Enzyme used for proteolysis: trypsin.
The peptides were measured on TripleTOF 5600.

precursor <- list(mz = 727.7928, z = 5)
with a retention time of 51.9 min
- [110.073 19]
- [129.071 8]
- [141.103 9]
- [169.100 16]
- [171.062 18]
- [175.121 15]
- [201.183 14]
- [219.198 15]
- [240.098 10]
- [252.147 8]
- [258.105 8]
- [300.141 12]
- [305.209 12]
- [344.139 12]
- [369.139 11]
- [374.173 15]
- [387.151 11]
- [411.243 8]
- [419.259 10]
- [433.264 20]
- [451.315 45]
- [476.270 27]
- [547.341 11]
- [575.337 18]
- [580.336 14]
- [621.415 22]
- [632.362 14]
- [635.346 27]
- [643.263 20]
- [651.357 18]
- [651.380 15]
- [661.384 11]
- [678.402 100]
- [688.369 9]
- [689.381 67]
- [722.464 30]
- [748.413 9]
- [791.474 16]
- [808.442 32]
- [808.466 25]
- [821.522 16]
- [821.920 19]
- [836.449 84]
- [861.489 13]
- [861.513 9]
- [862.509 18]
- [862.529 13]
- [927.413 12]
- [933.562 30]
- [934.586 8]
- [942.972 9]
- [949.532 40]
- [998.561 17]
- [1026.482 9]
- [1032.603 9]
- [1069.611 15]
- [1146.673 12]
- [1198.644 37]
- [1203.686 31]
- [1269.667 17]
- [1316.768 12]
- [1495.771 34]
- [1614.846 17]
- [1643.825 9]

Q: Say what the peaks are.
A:
451.32 → y1
621.42 → y3
722.46 → y4
821.52 → y5
433.26 → b1
580.34 → b2
651.38 → b3
748.41 → b4
861.51 → b5
998.56 → b6
1069.61 → b7
1198.64 → b8
1269.67 → b9
635.35 → b9^2
1495.77 → b11
821.92 → b12^2
942.97 → b14^2
374.17 → int(IEM)
110.07 → H immonium
305.21 → tag ion

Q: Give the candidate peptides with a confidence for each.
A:
1. [iTRAQ8plex]-QFAPIHAEAPEFIEMSVEQEILVTGIK[iTRAQ8plex] (99%)

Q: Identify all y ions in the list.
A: y1, y3, y4 and y5.

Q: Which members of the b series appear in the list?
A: b1, b2, b3, b4, b5, b6, b7, b8, b9, b11, b12 and b14.

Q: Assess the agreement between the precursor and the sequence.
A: Error in ppm: -8.3 (calculated m/z 727.7988).

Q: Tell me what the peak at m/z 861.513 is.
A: m/z 861.513 is b5: the first 5 residues (QFAPI), charge 1+.